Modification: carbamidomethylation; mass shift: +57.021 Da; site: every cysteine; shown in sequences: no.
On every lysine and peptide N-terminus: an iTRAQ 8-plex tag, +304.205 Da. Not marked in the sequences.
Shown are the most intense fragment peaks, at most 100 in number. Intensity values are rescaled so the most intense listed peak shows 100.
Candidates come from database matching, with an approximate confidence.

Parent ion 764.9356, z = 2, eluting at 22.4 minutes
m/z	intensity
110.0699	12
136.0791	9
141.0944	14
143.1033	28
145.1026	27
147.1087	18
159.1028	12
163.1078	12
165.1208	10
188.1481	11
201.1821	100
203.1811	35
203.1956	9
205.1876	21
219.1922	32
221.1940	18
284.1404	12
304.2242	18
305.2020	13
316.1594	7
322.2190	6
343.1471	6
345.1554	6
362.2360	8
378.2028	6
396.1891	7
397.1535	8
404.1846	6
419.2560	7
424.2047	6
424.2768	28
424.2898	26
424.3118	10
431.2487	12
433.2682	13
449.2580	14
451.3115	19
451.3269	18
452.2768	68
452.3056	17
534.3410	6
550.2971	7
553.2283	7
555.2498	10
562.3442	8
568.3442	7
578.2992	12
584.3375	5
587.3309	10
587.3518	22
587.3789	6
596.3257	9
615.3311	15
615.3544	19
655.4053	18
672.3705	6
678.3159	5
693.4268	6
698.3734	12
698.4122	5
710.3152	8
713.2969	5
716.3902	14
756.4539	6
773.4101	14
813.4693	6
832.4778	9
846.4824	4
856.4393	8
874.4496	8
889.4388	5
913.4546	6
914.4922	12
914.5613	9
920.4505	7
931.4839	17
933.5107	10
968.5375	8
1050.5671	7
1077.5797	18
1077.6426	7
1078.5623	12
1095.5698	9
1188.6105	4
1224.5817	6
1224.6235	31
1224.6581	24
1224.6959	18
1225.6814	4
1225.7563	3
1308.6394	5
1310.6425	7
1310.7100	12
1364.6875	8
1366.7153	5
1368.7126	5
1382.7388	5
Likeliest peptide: FYTGTGFK [99%]
Chemical formula: C59[13C]14H109N15[15N]2O18
Share of listed intensity explained: 25%
Cleavages seen: 7 of 7
Precursor neutral mass: 1527.857 Da
Order not shown by the fragments: none
Matched peaks: 424.2898: a1; 449.2580: y6-NH3++; 451.3115: y1; 452.2768: b1; 587.3518: a2; 615.3544: b2; 655.4053: y3; 698.3734: b3-H2O; 716.3902: b3; 756.4539: y4; 773.4101: b4; 813.4693: y5; 856.4393: b5-H2O; 874.4496: b5; 913.4546: b6-H2O; 931.4839: b6; 1077.5797: y7; 1078.5623: b7

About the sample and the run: Taxonomy: Rattus norvegicus. Whole brains (3 pooled per tube) lysed in SDS buffer, reduced, alkylated, trypsin digested, iTRAQ 8-plex labelled, high-pH reversed-phase fractionated into 12 fractions, nano-LC C18 with data-dependent acquisition on a TripleTOF 5600. The sample: strain: Sprague-Dawley; material: whole brain tissue; time: 24 h after surgery; mixed groups: cecal ligation and puncture sepsis and sham surgery. Enzyme used for proteolysis: trypsin. Instrument = TripleTOF 5600.